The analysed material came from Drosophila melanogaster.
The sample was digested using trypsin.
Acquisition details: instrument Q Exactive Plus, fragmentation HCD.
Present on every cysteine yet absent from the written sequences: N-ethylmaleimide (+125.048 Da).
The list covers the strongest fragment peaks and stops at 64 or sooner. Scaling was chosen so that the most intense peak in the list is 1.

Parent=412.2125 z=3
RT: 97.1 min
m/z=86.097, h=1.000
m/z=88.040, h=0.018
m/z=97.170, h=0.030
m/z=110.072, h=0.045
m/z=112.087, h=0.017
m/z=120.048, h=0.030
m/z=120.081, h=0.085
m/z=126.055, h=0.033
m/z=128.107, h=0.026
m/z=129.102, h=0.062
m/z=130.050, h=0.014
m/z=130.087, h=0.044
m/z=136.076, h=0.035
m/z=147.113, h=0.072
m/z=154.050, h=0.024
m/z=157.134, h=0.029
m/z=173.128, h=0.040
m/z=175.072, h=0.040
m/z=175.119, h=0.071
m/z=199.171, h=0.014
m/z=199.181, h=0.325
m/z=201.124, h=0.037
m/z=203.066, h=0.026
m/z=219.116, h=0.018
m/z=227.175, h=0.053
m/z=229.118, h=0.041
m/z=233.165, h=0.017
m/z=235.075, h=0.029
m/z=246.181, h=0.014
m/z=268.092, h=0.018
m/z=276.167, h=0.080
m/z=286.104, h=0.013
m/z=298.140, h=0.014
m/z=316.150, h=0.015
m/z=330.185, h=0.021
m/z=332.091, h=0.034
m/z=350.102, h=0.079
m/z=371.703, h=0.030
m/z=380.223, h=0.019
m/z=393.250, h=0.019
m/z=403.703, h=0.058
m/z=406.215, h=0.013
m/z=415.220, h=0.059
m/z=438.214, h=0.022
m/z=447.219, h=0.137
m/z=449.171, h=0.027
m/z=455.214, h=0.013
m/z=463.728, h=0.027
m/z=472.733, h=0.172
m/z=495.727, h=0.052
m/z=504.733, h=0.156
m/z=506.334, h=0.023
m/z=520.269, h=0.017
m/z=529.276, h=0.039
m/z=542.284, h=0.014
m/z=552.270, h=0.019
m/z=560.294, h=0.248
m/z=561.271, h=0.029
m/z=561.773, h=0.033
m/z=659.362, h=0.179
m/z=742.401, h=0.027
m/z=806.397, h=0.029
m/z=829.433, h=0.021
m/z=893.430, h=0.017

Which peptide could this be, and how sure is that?
LLDSM(ox)VFHTR
Assignment confidence: 99%

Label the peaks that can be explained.
m/z 86.097: imm. L/I
m/z 88.040: imm. D
m/z 110.072: imm. H
m/z 112.087: imm. R-NH3
m/z 120.081: imm. F
m/z 175.072: internal-DS-CO
m/z 175.119: y1
m/z 199.181: a2
m/z 201.124: internal-LD-CO
m/z 203.066: internal-DS
m/z 227.175: b2
m/z 229.118: internal-LD
m/z 235.075: internal-SM(ox)
m/z 276.167: y2
m/z 298.140: internal-LDS-H2O
m/z 316.150: internal-LDS
m/z 330.185: y5^2
m/z 332.091: internal-DSM(ox)-H2O
m/z 350.102: internal-DSM(ox)
m/z 371.703: y6-CH4SO^2
m/z 403.703: y6^2
m/z 415.220: y7-CH4SO^2
m/z 438.214: y7-H2O^2
m/z 447.219: y7^2
m/z 449.171: internal-DSM(ox)V
m/z 472.733: y8-CH4SO^2
m/z 495.727: y8-H2O^2
m/z 504.733: y8^2
m/z 529.276: y9-CH4SO^2
m/z 542.284: y4-H2O
m/z 552.270: y9-H2O^2
m/z 560.294: y4
m/z 561.271: y9^2
m/z 561.773: y9^2 isotope
m/z 659.362: y5
m/z 742.401: y6-CH4SO
m/z 806.397: y6
m/z 829.433: y7-CH4SO
m/z 893.430: y7

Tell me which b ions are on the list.
b2.

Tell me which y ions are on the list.
y1, y2, y4, y5, y6, y7, y8 and y9.

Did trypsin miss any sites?
Missed cleavages: none.